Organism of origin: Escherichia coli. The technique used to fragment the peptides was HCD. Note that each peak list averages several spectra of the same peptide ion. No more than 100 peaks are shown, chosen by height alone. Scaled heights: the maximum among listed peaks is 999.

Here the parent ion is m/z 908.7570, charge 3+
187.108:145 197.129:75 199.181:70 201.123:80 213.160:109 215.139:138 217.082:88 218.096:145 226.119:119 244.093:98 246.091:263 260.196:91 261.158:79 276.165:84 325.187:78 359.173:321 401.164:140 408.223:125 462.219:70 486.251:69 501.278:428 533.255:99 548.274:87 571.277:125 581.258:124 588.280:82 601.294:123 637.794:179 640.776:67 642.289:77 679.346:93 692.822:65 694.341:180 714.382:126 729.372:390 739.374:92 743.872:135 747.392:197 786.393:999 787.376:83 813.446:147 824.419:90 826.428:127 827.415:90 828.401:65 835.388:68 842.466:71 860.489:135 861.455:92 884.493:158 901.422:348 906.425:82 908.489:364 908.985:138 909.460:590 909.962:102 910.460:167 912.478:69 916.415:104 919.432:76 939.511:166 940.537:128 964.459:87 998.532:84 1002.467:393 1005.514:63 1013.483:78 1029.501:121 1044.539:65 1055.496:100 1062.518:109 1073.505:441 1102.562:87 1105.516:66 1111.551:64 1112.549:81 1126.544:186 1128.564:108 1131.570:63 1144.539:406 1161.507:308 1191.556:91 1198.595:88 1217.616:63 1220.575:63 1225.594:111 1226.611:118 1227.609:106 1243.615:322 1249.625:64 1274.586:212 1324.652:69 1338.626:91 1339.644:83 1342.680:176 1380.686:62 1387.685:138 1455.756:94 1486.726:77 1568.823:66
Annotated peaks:
261.158,y2
408.223,y3
571.277,y4
835.388,y6
906.425,y7
1062.518,y9
359.173,y5-NH3++
1044.539,y9-H2O
201.123,a2
Possible identities:
- DIEGIGDEDLVN[+0.9840]YIDVGATYYFNK 90%
Theoretical neutral mass: 2723.2490 Da
Cleavages seen: 6 of 23
Taxon: Escherichia coli
Residues whose order the peaks leave open: D1-D15, V16-G17, T19-Y20, N23-K24